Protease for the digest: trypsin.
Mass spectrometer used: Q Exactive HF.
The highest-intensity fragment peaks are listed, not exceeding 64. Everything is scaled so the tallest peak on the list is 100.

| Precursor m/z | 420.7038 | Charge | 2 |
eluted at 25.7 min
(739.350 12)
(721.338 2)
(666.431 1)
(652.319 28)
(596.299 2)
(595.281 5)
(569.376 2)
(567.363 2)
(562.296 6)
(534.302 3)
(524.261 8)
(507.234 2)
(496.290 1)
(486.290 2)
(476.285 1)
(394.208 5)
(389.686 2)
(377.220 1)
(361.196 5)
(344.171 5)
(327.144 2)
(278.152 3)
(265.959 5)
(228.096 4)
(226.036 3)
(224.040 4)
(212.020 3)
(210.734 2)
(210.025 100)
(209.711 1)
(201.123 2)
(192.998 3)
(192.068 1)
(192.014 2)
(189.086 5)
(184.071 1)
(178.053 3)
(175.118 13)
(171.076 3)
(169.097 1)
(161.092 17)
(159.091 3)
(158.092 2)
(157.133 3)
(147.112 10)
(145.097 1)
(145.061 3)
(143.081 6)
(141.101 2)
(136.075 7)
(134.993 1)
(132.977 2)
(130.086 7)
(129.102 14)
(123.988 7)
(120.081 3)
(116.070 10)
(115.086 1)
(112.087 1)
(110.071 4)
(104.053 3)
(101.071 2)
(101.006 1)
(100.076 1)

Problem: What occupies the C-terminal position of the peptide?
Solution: Arginine [R].

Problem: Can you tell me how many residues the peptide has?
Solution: 7 residues.

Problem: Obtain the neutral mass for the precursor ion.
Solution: Applying (m/z − 1.00728) × 2 yields 839.393 Da.

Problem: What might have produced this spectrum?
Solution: TSGAYWR, probability 99%

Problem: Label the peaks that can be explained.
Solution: immonium R-NH3 112.09, immonium Y 136.08, y1-NH3 158.09, immonium W 159.09, a2 161.09, b2-H2O 171.08, y1 175.12, b2 189.09, b3-H2O 228.10, y2-NH3 344.17, y2 361.20, y3-NH3 507.23, y3 524.26, y5 652.32, y6-H2O 721.34, y6 739.35

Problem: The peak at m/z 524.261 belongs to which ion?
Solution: The peak at m/z 524.261 comes from y3, that is, the last 3 residues (YWR), charge 1+.

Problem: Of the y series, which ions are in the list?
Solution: y1, y2, y3, y5 and y6.

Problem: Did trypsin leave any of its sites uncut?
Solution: None present.